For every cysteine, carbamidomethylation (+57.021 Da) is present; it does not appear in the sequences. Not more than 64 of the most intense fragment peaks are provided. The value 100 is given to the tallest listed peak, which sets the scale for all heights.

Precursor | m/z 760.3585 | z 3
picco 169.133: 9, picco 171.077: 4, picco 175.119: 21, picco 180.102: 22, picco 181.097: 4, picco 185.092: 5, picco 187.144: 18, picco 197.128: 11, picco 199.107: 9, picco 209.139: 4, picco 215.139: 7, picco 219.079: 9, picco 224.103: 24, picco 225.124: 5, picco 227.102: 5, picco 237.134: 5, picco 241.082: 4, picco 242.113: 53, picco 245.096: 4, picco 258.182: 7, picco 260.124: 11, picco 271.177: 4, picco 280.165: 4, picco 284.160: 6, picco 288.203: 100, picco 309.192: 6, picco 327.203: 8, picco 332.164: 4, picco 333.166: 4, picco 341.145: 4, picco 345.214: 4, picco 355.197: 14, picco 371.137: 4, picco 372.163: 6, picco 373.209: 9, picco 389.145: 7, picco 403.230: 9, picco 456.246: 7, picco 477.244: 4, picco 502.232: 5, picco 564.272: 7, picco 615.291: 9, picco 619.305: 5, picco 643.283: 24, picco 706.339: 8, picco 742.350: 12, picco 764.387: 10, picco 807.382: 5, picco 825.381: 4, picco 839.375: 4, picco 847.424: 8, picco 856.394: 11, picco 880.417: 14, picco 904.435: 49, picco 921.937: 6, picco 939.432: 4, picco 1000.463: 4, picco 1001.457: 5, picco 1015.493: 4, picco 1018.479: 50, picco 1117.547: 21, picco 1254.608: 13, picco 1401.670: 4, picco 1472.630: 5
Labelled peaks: 175.12: y1; 288.20: y2; 403.23: y3; 619.31: y5; 706.34: y6; 807.38: y7; 904.44: y8; 1018.48: y9; 1117.55: y10; 1254.61: y11; 1401.67: y12; 880.42: y16 2+; 260.12: b3; 373.21: b4; 271.18: y2-NH3; 1000.46: y9-H2O; 1001.46: y9-NH3; 242.11: b3-H2O; 355.20: b4-H2O; 456.25: b5-CH4SO; 502.23: b5-H2O; 345.21: a4; 181.10: int(PT-H2O); 185.09: int(PS); 187.14: int(TI-CO); 197.13: int(TI-H2O); 199.11: int(PT); 209.14: int(HV-CO); 215.14: int(TI); 237.13: int(HV); 245.10: int(M(+15.99)P); 643.28: int(PSSSFH)
First choice: ASTIM(+15.99)PSSSFHVNPTSSEDLR
Match probability: 99%
Could also be: nothing close
Mods: oxidation on M5
Formula: C95H151N27O36S
Matched intensity: 69%
Source protein: Rab11 family-interacting protein 2 (Rab11fip2, G3XA57)
Location: 414-434
Organism: Mus musculus
Measured neutral mass: 2278.054 Da

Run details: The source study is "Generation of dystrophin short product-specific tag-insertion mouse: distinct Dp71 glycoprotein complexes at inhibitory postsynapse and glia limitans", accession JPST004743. Sample source (organism): Mus musculus. The study built a mouse with a hemagglutinin (HA) tag inserted specifically into the short dystrophin product Dp71, to follow native Dp71 expression in the brain. Anti-HA pull-downs were used to find Dp71 binding partners in synaptic and glial complexes. The one run deposited comes from the tag-insertion (transgenic) mouse. The digesting enzyme was trypsin. Spectra were recorded on Q Exactive using HCD fragmentation.